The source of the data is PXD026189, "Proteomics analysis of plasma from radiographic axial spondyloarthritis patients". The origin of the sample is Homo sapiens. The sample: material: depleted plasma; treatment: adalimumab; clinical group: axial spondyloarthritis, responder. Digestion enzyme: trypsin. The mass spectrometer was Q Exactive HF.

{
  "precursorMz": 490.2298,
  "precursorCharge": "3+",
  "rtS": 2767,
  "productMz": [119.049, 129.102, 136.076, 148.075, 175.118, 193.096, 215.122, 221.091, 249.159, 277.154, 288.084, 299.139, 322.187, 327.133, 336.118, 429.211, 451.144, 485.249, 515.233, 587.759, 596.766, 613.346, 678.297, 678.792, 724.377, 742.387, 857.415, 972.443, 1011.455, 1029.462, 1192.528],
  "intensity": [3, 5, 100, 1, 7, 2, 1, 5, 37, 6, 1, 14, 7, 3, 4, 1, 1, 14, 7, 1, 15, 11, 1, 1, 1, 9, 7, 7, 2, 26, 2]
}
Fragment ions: [(136.076, "immonium Y"), (175.118, "y1"), (193.096, "int. YG-28"), (221.091, "int. YG"), (249.159, "a2"), (277.154, "b2"), (288.084, "int. GDD"), (299.139, "int. YY-28"), (322.187, "y2"), (327.133, "int. YY"), (336.118, "int. YGD"), (429.211, "y6^2+"), (451.144, "int. YGDD"), (485.249, "y3"), (515.233, "y8^2+"), (587.759, "y9-18^2+"), (596.766, "y9^2+"), (613.346, "y4"), (678.297, "y10^2+"), (678.792, "y10^2+ 13C"), (724.377, "y5-18"), (742.387, "y5"), (857.415, "y6"), (972.443, "y7"), (1011.455, "y8-18"), (1029.462, "y8"), (1192.528, "y9")]
Match: LYYGDDEKYFR
Confidence: almost certain, 99%
Elemental formula: C69H93N15O21
Mass error: +0.4 ppm
Explained intensity: 96%
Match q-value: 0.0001
Observed mass: 1467.668 Da
Order not fixed by the main ion series: none